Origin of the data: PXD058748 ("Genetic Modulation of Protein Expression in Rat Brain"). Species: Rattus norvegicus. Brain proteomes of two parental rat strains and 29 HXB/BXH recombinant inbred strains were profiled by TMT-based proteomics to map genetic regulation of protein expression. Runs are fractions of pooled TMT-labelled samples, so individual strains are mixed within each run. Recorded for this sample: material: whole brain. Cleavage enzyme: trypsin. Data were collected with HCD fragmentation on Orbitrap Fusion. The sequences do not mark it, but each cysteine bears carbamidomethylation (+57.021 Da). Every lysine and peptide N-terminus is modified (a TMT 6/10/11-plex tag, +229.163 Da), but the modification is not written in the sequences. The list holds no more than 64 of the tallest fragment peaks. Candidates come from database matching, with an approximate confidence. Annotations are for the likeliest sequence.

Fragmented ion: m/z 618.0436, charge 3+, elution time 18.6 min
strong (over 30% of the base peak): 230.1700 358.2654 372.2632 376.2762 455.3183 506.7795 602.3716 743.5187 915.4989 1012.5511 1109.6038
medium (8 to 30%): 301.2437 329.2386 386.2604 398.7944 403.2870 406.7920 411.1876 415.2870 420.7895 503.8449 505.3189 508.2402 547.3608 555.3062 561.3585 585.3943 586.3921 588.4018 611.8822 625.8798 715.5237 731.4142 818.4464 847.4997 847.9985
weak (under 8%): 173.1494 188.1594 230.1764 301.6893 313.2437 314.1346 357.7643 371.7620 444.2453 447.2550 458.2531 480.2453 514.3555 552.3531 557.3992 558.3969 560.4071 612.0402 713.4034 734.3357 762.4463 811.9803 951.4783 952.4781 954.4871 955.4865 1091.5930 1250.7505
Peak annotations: y1 = 376.28, y2 = 505.32, y3 = 602.37, y3^2 = 301.69, y4 = 731.41, y5 = 818.45, y6 = 915.50, y6^2 = 458.25, y7 = 1012.55, y7^2 = 506.78, y8 = 1109.60, y8^2 = 555.31, y10^2 = 762.45, b1 = 329.24, b2 = 386.26, b3 = 743.52, b3^2 = 372.26, b4^2 = 420.79, b7^2 = 561.36, b8 = 1250.75, b8^2 = 625.88, y4-H2O = 713.40, y8-H2O = 1091.59, b7-H2O^2 = 552.35, a1 = 301.24, a2 = 358.27, a3 = 715.52, parent-H2O^3 = 612.04, int PSE = 314.13, int PPSE = 411.19, int GK = 415.29, int KP = 455.32, int PPPSE = 508.24, tag ion = 230.17
Candidates:
  VGKPPPSEPEK	high
Chemical formula: C76[13C]12H145N16[15N]3O23 | Error: +0.8 ppm | Matched intensity: 78% | Bond coverage: 10 of 10 | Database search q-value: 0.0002 | Protein: Protein piccolo (Pclo, Q9JKS6) | Protein positions: 983-993 | Precursor neutral mass: 1851.109 Da | Residues whose order the peaks leave open: none